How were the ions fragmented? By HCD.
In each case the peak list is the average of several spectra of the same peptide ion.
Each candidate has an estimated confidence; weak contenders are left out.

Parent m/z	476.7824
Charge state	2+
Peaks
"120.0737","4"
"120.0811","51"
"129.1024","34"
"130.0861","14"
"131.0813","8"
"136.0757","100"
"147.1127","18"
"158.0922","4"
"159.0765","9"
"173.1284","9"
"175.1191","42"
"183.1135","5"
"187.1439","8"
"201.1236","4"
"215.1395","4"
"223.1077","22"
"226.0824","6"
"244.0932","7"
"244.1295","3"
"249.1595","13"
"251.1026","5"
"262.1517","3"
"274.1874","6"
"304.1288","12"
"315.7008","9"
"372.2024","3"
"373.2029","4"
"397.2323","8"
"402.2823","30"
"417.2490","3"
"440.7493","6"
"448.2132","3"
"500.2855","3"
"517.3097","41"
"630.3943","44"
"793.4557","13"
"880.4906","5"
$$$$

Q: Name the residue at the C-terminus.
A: Residue: arginine (R).

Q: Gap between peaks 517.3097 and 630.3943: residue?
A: Gap of 113.0846 observed, consistent with residue mass 113.0841 for leucine or isoleucine (L/I).

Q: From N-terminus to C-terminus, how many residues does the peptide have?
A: The peptide has 8 residues.

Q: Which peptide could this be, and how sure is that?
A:
1) PQPLDKVR: confident, 98%

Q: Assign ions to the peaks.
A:
| m/z | ion |
|---|---|
| 175.1191 | y1+ |
| 274.1874 | y2+ |
| 402.2823 | y3+ |
| 517.3097 | y4+ |
| 630.3943 | y5+ |
| 315.7008 | y5++ |
| 158.0922 | y1-NH3+ |
| 500.2855 | y4-NH3+ |

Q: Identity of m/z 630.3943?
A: m/z 630.3943: y5+, the last 5 residues (LDKVR), charge 1+.

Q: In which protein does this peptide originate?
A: Histone-lysine N-methyltransferase, H3 lysine-36 specific (NSD1, Q96L73), residues 2290 to 2297.

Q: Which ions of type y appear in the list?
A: y1, y2, y3, y4 and y5.